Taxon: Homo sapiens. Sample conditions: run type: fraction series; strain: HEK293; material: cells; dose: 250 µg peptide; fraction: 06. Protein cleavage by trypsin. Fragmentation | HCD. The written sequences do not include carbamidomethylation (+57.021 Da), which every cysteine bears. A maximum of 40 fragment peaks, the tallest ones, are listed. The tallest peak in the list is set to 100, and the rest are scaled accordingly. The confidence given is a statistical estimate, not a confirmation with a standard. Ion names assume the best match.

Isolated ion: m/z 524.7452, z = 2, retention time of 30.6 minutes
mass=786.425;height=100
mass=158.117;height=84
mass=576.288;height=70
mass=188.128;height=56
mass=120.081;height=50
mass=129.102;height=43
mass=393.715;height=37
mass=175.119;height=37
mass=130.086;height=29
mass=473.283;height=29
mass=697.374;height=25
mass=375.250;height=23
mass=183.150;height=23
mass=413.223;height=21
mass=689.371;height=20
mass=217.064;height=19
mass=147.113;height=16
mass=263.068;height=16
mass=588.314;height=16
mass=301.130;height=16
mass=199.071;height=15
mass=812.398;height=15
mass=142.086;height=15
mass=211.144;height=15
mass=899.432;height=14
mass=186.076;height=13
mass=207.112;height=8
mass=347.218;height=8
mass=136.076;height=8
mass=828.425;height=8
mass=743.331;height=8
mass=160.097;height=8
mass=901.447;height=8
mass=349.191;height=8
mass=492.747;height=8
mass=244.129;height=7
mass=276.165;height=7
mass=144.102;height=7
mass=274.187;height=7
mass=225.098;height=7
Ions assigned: 175.119 is y1 +R | 276.165 is y2 +T | 413.223 is y3 +H | 576.288 is y4 +Y | 689.371 is y5 +I | 786.425 is y6 +P | 393.715 is y6++ | 901.447 is y7 +D | 263.068 is b2 +M[Oxidation]D | 199.071 is b2-CH4SO | 492.747 is parent-CH4SO++ | 136.076 is imm. Y
Best match: M[Oxidation]DPIYHTR, probability 99%
Modifications: oxidation on M1 | Elemental formula: C45H69N13O14S | Monoisotopic mass: 1047.4808 Da | Bond coverage: 7 of 7 | Species: Homo sapiens | Residues the ladder does not order: none
Apparently also in the isolation window: FSDSHNALR/2 at m/z 523.75, with 473.283 is y4 | 697.374 is y6 | 812.398 is y7 | 899.432 is y8